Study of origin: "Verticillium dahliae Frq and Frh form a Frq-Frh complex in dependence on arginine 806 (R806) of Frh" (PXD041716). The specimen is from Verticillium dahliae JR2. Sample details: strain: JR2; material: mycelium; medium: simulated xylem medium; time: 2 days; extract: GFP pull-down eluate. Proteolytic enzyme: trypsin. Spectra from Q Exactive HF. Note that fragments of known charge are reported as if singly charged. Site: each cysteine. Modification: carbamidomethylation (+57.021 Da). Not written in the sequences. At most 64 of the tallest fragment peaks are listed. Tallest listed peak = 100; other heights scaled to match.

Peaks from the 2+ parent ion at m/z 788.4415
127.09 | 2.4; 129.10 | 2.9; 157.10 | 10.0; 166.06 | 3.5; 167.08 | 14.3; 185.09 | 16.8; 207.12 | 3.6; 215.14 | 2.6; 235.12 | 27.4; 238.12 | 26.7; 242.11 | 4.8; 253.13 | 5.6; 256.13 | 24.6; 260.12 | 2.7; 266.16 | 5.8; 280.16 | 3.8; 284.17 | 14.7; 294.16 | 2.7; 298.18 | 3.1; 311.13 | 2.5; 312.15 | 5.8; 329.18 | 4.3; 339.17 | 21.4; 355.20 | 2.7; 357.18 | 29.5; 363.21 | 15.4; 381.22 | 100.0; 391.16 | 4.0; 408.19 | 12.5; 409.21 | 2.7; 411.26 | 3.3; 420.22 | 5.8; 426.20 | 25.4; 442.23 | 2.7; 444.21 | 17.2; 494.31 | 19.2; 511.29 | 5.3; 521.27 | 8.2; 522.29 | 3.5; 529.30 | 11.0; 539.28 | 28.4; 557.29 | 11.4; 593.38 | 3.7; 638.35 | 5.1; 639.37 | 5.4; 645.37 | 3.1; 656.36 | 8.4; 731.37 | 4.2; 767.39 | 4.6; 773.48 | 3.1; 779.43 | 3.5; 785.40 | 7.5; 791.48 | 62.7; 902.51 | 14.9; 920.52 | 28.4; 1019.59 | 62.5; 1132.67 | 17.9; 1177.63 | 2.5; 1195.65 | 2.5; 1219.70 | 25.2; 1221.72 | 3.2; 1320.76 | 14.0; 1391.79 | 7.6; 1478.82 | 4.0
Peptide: PSATSIVEPTVLPHK - very high, 99%
Bonds covered: 12 of 14; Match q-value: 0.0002; Source protein: Thiamine thiazole synthase (thi4, U6EAH4); Position in protein: 3-17; Taxon: Verticillium dahliae; Neutral mass: 1574.868 Da; Peptide ends: one end was not made by the enzyme
Peak annotations: 284.17 is y2 +HK; 381.22 is y3 +P; 494.31 is y4 +L; 593.38 is y5 +V; 791.48 is y7 +PT; 920.52 is y8 +E; 1019.59 is y9 +V; 1132.67 is y10 +I; 1219.70 is y11 +S; 1320.76 is y12 +T; 1391.79 is y13 +A; 1478.82 is y14 +S; 185.09 is b2 +PS; 256.13 is b3 +A; 357.18 is b4 +T; 444.21 is b5 +S; 557.29 is b6 +I; 656.36 is b7 +V; 785.40 is b8 +E; 1195.65 is b12; 129.10 is y1-H2O; 266.16 is y2-H2O; 363.21 is y3-H2O; 902.51 is y8-H2O; 167.08 is b2-H2O; 238.12 is b3-H2O; 339.17 is b4-H2O; 426.20 is b5-H2O; 539.28 is b6-H2O; 638.35 is b7-H2O; 767.39 is b8-H2O; 157.10 is a2; 329.18 is a4; 529.30 is a6; 779.43 is precursor-H2O++; 207.12 is internal PH-CO; 235.12 is internal PH; 242.11 is internal SAT-H2O; 260.12 is internal SAT; 280.16 is internal PTV-H2O; 298.18 is internal PTV; 645.37 is internal PTVLPH